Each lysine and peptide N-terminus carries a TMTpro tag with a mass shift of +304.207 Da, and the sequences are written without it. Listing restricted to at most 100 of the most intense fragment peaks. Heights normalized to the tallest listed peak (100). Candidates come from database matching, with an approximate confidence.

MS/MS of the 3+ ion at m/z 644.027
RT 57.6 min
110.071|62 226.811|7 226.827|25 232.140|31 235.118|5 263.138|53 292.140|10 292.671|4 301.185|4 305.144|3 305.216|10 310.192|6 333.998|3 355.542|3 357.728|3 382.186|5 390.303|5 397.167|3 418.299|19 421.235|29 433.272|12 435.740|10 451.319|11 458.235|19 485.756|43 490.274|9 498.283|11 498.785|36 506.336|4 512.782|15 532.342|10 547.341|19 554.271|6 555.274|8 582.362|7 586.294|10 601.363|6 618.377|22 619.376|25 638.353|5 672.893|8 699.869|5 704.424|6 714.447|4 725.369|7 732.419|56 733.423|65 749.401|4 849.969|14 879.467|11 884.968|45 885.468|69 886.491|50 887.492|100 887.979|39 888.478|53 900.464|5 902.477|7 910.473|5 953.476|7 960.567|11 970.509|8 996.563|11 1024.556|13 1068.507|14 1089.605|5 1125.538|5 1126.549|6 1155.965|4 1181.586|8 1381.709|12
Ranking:
* QVSIIDEVRQPEGR: 99%
Modified residues: only the fixed ones; Formula: C76[13C]7H141N23[15N]2O27; Calculated mass: 1929.0604 Da; Share of listed intensity explained: 25%; Protein's organism: Bdellovibrio bacteriovorus; Observed mass: 1929.059 Da; Stretches of unproven order: I4-D6, V8-R9, P11-E12, G13-R14
Peak assignments: 232.140 is y2+, 305.216 is intact tag, 421.235 is y7++, 433.272 is b1+, 458.235 is y4+, 485.756 is y8++, 532.342 is b2+, 586.294 is y5+, 601.363 is b3-H2O+, 619.376 is b3+, 638.353 is prec-NH3+++, 672.893 is b9++, 699.869 is y12++, 714.447 is b4-H2O+, 725.369 is y6-NH3+, 749.401 is y13++, 849.969 is b12++, 953.476 is y8-NH3+, 960.567 is b6+, 970.509 is y8+, 1068.507 is y9-NH3+, 1089.605 is b7+, 1181.586 is y10-NH3+, 1381.709 is y12-NH3+

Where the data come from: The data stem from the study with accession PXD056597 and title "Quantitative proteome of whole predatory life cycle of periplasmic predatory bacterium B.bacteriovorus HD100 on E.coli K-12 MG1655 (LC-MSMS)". The material is from Bdellovibrio bacteriovorus HD100. The sample: strain: HD100 and K-12 MG1655; material: cell pellet; genotype: wild type; medium: Ca/HEPES buffer. Proteolytic enzyme: trypsin. The measurements were made on Orbitrap Fusion Lumos.